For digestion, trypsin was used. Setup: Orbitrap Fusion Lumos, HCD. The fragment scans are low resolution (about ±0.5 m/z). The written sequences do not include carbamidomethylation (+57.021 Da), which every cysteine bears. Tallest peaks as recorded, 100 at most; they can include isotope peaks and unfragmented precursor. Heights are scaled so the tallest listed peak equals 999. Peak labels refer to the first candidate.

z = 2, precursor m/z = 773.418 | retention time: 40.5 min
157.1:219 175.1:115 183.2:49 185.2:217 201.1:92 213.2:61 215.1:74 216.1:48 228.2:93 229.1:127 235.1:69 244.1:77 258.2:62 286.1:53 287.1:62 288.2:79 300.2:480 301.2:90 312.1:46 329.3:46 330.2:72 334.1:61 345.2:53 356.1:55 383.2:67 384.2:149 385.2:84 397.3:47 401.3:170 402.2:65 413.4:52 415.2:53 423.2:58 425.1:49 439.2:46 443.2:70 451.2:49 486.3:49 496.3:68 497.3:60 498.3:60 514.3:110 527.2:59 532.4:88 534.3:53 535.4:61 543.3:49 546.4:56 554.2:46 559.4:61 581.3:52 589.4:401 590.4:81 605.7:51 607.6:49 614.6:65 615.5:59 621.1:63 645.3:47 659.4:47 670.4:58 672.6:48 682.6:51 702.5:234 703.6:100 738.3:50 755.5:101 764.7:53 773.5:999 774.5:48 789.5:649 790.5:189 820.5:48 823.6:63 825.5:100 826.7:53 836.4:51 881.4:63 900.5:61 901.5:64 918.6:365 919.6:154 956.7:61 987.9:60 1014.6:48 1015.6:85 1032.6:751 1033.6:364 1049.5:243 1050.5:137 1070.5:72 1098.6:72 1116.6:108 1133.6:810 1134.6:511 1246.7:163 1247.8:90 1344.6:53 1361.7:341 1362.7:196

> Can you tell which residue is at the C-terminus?
The residue is arginine (R).

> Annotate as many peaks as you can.
y10 (1133.6); y9 (1032.6); y7 (789.5); y10 M+1 (1134.6); b3 (300.2); y5 (589.4); y8 (918.6); y9 M+1 (1033.6); y12 (1361.7); y6 (702.5); y1-H2O or a2 (157.1); b2 (185.2); y12 M+1 (1362.7); y7 M+1 (790.5); y3 (401.3); y11 (1246.7); y8 M+1 (919.6); y3-NH3 (384.2); y1 (175.1); b5 (514.3); y10-NH3 (1116.6); y6 M+1 (703.6); y11 M+1 (1247.8); y4 (532.4); y9-NH3 (1015.6); y5 M+1 (590.4); y2 (288.2); b5-H2O (496.3); y3 M+1 (402.2); y8-NH3 (901.5); y8-H2O (900.5); y12-NH3 (1344.6); b4 (413.4); a5 (486.3)

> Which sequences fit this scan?
ALDLTNESLGMILR
Probability correct: 99%

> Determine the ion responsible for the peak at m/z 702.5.
The ion y6 accounts for m/z 702.5: the last 6 residues (LGMILR), charge 1+.

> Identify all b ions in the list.
b2, b3, b4 and b5.

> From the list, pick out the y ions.
y1, y2, y3, y4, y5, y6, y7, y8, y9, y10, y11 and y12.

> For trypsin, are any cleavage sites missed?
None present.